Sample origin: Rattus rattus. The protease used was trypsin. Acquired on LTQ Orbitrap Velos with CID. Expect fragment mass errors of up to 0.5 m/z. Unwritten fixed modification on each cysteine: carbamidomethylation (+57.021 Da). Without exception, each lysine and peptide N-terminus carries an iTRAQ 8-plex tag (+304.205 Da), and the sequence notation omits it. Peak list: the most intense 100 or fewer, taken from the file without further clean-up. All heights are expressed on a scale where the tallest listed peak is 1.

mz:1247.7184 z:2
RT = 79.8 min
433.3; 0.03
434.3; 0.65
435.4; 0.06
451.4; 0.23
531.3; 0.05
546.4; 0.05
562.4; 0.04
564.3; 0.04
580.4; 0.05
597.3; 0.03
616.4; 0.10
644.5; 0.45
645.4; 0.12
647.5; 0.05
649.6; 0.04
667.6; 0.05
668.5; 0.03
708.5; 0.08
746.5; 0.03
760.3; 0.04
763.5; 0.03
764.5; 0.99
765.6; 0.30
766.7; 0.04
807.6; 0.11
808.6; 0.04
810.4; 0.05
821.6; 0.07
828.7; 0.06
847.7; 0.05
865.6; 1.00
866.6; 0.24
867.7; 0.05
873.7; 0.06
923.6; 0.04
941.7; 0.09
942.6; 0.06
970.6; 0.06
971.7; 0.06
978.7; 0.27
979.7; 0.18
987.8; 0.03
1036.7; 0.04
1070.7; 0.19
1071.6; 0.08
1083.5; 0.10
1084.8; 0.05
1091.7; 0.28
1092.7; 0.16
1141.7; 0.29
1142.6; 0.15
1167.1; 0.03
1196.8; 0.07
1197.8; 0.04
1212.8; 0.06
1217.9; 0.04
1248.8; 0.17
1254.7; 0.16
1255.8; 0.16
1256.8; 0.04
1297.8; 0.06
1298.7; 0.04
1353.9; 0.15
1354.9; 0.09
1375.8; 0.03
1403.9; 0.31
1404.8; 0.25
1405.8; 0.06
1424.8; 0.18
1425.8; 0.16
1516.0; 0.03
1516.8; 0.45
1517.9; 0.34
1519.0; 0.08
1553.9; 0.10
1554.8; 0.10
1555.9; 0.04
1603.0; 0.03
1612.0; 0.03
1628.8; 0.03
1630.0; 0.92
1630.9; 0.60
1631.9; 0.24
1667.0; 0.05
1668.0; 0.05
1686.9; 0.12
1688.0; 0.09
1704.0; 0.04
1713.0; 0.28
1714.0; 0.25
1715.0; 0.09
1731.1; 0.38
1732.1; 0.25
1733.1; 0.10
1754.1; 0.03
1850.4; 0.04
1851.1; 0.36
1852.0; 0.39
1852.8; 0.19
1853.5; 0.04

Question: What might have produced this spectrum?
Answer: {"EPLPSLEAVYLITPSEK": 0.99}

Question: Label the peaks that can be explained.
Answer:
433.3  y1-H2O
434.3  b1
435.4  b1 isotope
451.4  y1
531.3  b2
562.4  y2-H2O
580.4  y2
616.4  a3
644.5  b3
645.4  b3 isotope
746.5  y4-H2O
764.5  y4
765.6  y4 isotope
810.4  b5-H2O
828.7  b5
865.6  y5
866.6  y5 isotope
923.6  b6-H2O
941.7  b6
942.6  b6 isotope
978.7  y6
979.7  y6 isotope
1070.7  b7
1071.6  b7 isotope
1091.7  y7
1092.7  y7 isotope
1141.7  b8
1142.6  b8 isotope
1212.8  a9
1254.7  y8
1255.8  y8 isotope
1353.9  y9
1354.9  y9 isotope
1403.9  b10
1404.8  b10 isotope
1424.8  y10
1425.8  y10 isotope
1516.8  b11
1517.9  b11 isotope
1553.9  y11
1554.8  y11 isotope
1612.0  b12-H2O
1630.0  b12
1630.9  b12 isotope
1667.0  y12
1668.0  y12 isotope
1713.0  b13-H2O
1714.0  b13-H2O isotope
1731.1  b13
1732.1  b13 isotope
1754.1  y13
1851.1  y14
1852.0  y14 isotope

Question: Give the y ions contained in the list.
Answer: y1, y2, y4, y5, y6, y7, y8, y9, y10, y11, y12, y13 and y14.

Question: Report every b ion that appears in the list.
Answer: b1, b2, b3, b5, b6, b7, b8, b10, b11, b12 and b13.